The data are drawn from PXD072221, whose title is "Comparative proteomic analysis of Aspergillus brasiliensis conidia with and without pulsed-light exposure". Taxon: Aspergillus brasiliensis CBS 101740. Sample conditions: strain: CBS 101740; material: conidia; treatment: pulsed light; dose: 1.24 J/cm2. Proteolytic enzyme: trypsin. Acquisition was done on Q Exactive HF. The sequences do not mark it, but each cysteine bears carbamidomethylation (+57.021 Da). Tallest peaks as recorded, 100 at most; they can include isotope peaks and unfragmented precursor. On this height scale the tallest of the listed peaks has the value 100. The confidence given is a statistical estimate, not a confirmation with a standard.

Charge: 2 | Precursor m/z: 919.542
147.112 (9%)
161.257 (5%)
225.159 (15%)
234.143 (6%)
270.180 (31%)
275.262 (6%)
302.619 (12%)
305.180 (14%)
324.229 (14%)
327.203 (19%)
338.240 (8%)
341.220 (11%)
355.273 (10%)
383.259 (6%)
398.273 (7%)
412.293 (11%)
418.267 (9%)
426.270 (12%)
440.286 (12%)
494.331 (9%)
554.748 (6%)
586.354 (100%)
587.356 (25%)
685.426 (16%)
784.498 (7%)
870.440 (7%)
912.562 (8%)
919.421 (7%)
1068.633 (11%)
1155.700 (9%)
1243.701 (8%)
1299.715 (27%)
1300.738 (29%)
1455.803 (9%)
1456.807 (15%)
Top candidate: VGLIGVGSSGVQVVPAIASK (prob. 99%)
PTMs: none
Molecular formula: C82H144N22O25
Calculated mass: 1837.0673 Da
Share of listed intensity explained: 70%
Backbone bonds with an ion: 13 of 19
From protein: FAD/NAD(P)-binding domain-containing protein (ASPBRDRAFT_136090, A0A1L9U6X5)
Matched peaks:
147.112,y1
234.143,y2
270.180,b3
305.180,y3
327.203,VQV internal
341.220,GLIG internal
383.259,b4
412.293,a5
418.267,y4
426.270,VQVV internal
440.286,b5
586.354,y6
587.356,y6 iso1
685.426,y7
784.498,y8
912.562,y9
1068.633,y11
1299.715,y14
1455.803,y16
1456.807,y16 iso1